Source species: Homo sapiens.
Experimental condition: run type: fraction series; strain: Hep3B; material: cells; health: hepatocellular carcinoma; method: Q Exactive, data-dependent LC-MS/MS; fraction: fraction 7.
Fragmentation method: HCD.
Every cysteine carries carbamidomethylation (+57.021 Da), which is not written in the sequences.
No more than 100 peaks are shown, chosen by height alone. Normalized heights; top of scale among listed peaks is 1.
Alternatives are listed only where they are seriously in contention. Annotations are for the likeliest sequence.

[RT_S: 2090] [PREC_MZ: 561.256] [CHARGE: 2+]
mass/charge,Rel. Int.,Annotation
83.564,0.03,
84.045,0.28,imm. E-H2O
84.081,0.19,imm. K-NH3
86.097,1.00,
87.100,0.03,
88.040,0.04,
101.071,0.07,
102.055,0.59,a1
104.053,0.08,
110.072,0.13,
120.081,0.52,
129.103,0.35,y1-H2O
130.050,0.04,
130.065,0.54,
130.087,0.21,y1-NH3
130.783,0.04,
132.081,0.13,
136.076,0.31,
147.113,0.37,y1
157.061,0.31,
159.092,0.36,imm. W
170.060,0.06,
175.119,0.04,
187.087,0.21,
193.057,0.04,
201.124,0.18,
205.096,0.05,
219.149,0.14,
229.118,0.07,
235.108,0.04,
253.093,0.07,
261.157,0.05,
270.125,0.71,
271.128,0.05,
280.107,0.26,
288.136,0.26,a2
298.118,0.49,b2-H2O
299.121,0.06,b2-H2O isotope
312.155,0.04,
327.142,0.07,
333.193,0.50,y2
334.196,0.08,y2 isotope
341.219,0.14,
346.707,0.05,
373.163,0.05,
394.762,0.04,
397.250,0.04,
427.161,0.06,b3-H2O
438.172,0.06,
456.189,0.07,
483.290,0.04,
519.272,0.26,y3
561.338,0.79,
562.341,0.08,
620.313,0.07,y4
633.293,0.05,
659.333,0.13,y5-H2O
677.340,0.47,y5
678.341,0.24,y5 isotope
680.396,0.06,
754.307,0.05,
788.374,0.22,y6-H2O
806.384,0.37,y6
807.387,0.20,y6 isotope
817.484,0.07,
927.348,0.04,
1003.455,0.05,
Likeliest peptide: EWEGTWWK
Reliability: 0.99
PTMs: none
Molecular formula: C55H68N12O14
Explained intensity: 45%
Species: Homo sapiens
Order not shown by the fragments: E1-W2